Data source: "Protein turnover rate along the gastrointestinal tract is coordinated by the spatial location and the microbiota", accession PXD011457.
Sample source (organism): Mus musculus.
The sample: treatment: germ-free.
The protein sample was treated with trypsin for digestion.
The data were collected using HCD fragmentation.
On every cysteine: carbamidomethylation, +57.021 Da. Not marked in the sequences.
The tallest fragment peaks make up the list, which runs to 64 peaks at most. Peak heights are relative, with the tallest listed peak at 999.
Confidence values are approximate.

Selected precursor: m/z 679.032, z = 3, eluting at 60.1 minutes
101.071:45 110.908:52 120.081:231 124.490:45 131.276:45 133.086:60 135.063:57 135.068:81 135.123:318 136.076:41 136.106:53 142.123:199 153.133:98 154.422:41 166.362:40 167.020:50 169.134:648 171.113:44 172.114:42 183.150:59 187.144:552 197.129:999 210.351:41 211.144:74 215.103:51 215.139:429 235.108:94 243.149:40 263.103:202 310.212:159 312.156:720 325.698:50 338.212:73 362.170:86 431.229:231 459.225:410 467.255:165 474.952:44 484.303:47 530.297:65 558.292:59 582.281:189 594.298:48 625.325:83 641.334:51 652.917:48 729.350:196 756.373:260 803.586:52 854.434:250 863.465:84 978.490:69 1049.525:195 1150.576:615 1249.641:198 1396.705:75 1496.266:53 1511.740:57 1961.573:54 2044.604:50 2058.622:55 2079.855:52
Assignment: ITLPVDFVTADK(+6.02)FDENAK(+6.02)
Assignment confidence: confident, 99%
Could also be: none
Molecular formula: C80[13C]12H143N21O30
Matched intensity: 75%
Bonds covered: 15 of 17
Protein: Phosphoglycerate kinase 1 (Pgk1, P09411)
Protein positions: 280-297
Order taken from the database: P4-V5, N16-A17
Fragment assignments: b2-H2O (197.129) | internal-PVD (312.156) | y10 (1150.576) | a2 (187.144) | b2 (215.139) | internal-PVDF (459.225) | y1-H2O (135.123) | y13++ (756.373) | y15++ (854.434) | Imm-F (120.081) | internal-DF (263.103) | y11 (1249.641) | y6 (729.350) | y9 (1049.525) | y5 (582.281) | y4 (467.255) | b3-H2O (310.212) | y1 (153.133) | internal-DF-CO (235.108) | internal-VDF (362.170) | y7 (863.465) | y11++ (625.325) | y12 (1396.705) | internal-LP (211.144) | y3 (338.212) | y8 (978.490) | internal-PVDFV (558.292) | internal-LP-CO (183.150) | y13 (1511.740) | y1-NH3 (136.106) | y17+++ (641.334) | internal-VD (215.103)